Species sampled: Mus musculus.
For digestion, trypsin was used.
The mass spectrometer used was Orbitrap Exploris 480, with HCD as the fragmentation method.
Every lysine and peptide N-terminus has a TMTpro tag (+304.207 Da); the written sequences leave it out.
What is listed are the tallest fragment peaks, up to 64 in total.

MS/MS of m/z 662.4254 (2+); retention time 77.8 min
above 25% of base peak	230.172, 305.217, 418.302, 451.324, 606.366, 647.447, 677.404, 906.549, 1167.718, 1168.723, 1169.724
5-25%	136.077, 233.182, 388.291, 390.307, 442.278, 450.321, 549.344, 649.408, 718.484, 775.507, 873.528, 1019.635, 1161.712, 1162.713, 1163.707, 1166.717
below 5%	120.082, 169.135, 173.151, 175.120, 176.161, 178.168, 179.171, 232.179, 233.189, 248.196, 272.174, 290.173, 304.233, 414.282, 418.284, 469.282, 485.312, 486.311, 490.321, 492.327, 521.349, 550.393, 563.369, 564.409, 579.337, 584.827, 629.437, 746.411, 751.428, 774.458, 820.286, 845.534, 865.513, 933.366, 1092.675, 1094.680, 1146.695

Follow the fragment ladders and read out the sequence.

With m/z 662.4254 and charge 2+, the precursor has a neutral mass of 1322.836 Da.

Start at 19.018 (water plus a proton) and follow the y series from the C-terminus:
y1 451.324: +432.306 = K(+304.21)
y2 550.393: +99.069 = V
y3 647.447: +97.054 = P
y4 718.484: +71.037 = A
y5 775.507: +57.023 = G
y6 906.549: +131.042 = M
Subtracting the last y ion from MH+: 417.29 = L/I with the terminal +304.21

b-ion series, N-terminus onward, starting at 1.007 (a proton):
b1 418.302: +417.295 = L/I with the terminal +304.21
b2 549.344: +131.042 = M
b3 606.366: +57.022 = G
b4 677.404: +71.038 = A
b5 774.458: +97.054 = P
b6 873.528: +99.070 = V
Last b -> MH+ - H2O (whole peptide): 432.30 = K(+304.21)

Peptide matched to the spectrum: LMGAPVK, computed mass 1322.824 Da. The masses do not tell L from I, so that choice is not read from the ladders.

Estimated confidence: very strong, 99%
Explained peaks: y_1 451.324, y_2 550.393, y_3 647.447, y_4 718.484, y_5 775.507, y_6 906.549, b_1 418.302, b_2 549.344, b_3 606.366, b_4 677.404, b_5 774.458, b_6 873.528, y_3-H2O 629.437, a_1 390.307, a_2 521.349, a_4 649.408, a_6 845.534, cleaved tag 305.217